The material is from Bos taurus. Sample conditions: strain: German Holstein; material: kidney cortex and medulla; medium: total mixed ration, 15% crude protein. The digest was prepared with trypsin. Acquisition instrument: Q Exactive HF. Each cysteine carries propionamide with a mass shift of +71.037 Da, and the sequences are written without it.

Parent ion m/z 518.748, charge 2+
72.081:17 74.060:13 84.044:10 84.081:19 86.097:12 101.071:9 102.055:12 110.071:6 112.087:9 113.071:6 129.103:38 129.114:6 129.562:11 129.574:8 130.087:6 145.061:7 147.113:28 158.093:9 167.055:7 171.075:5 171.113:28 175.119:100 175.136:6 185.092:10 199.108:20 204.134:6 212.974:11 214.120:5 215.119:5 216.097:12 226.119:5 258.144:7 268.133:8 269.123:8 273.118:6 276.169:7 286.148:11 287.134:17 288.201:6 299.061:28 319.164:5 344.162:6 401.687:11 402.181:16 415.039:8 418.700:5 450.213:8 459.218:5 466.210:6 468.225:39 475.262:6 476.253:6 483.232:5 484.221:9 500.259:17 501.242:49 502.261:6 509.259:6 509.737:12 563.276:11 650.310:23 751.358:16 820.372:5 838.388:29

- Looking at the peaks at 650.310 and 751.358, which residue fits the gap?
  Between the peaks lies a gap of 101.048, matching threonine (T), for which the residue mass is 101.048.

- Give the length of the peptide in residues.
  10 residues in total.

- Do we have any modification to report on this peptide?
  None to report.

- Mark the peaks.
  74.060: a1; 84.044: imm. E-H2O; 102.055: imm. E; 112.087: imm. R-NH3; 129.114: imm. R; 158.093: y1-NH3; 171.113: a2; 175.119: y1; 185.092: internal PS; 199.108: b2; 258.144: a3; 286.148: y2-H2O; 287.134: y2-NH3; 459.218: y4-NH3; 468.225: y9++; 563.276: y5; 650.310: y6; 751.358: y7; 820.372: y8-H2O; 838.388: y8

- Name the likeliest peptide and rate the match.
  1. TPSTSSTAER, probability 99%